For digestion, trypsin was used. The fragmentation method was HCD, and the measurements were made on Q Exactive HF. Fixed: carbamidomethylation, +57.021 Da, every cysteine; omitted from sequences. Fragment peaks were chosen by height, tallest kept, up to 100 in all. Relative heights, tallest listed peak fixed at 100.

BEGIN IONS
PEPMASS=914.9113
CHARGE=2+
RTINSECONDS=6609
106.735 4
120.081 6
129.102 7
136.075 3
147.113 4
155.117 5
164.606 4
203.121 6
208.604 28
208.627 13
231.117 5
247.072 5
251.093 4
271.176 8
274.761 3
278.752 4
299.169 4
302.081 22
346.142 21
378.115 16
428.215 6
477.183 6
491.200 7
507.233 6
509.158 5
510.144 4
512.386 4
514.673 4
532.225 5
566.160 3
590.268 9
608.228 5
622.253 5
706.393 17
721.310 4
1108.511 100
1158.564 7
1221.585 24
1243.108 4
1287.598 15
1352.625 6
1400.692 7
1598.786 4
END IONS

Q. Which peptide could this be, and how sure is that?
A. VMDMMLPEFLDCTAR
Probability correct: 99%

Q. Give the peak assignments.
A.
120.081 immonium F
203.121 a2+
231.117 b2+
247.072 int(MD)
346.142 b3+
378.115 int(MDM)
477.183 b4+
491.200 int(DMML)
507.233 y4+
509.158 int(MDMM)
608.228 b5+
622.253 y5+
721.310 b6+
1108.511 y9+
1221.585 y10+
1352.625 y11+

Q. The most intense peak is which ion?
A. The peak at m/z 1108.511 is the ion y9+, which here means the last 9 residues (PEFLDCTAR), charge 1+.